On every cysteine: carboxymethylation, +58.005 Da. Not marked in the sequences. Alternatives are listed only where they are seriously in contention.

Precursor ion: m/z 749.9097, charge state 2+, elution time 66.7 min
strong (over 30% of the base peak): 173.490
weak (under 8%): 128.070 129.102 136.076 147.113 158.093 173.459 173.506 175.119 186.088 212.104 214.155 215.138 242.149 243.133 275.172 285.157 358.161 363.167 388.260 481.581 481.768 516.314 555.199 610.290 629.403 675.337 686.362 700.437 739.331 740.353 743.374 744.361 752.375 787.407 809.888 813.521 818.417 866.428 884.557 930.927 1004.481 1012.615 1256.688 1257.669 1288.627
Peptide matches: {"IEDEQALAIQLQK": "50%", "IEDEQALALQLQK": "50%"}
The I/L forms fit the peaks equally well.
Precursor neutral mass: 1497.805 Da
Interpreted peaks (top candidate):
m/z 129.102: y(1)-H2O
m/z 147.113: y(1)
m/z 215.138: a(2)
m/z 243.133: b(2)
m/z 275.172: y(2)
m/z 358.161: b(3)
m/z 388.260: y(3)
m/z 516.314: y(4)
m/z 629.403: y(5)
m/z 700.437: y(6)
m/z 813.521: y(7)
m/z 884.557: y(8)
m/z 1012.615: y(9)
m/z 1256.688: y(11)

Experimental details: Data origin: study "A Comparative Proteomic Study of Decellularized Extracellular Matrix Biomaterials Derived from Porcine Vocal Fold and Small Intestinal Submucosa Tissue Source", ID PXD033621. This one is from Sus scrofa. Conditions of this sample: material: vocal fold; treatment: native (not decellularized). Proteins were cut into peptides with trypsin. Note that the instrument was Orbitrap Fusion.